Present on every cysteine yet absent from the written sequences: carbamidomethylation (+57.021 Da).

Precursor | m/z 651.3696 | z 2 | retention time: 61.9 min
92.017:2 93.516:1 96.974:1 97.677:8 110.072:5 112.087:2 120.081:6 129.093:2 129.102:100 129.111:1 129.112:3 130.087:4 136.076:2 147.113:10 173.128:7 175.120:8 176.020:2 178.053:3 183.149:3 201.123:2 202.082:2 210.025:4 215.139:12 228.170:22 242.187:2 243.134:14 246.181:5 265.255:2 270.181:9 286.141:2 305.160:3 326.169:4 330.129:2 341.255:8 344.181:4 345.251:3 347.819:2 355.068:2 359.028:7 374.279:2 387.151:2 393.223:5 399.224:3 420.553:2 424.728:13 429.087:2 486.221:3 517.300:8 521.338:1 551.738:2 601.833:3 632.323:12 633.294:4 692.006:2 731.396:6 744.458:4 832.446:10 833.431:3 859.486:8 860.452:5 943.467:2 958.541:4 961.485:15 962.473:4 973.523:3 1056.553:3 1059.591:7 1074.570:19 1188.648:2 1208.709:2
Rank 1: VKIETVDGDVVK, 0.99
Calculated mass: 1300.7238 Da
Precursor mass error: +0.6 ppm
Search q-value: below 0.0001
Organism: Leishmania tarentolae
Measured neutral mass: 1300.725 Da
Order taken from the database: G8-D9
Assigned peaks:
* 129.102 = y1-H2O
* 228.170 = b2
* 1074.570 = y10
* 961.485 = y9
* 632.323 = y6
* 147.113 = y1
* 832.446 = y8
* 341.255 = b3
* 517.300 = y5
* 731.396 = y7
* 246.181 = y2
* 393.223 = b7++
* 344.181 = IET internal
* 130.087 = y1-NH3
* 326.169 = IET-H2O internal
* 601.833 = y11++
* 1056.553 = b10
* 345.251 = y3
* 387.151 = VDGD internal
* 943.467 = y9-H2O

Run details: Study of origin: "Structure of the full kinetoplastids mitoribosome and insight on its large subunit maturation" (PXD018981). Organisms in this study: Leishmania tarentolae and Trypanosoma cruzi cruzi. Peptides were generated by digestion with trypsin. Peptides were fragmented with HCD and the spectra were recorded on Q Exactive.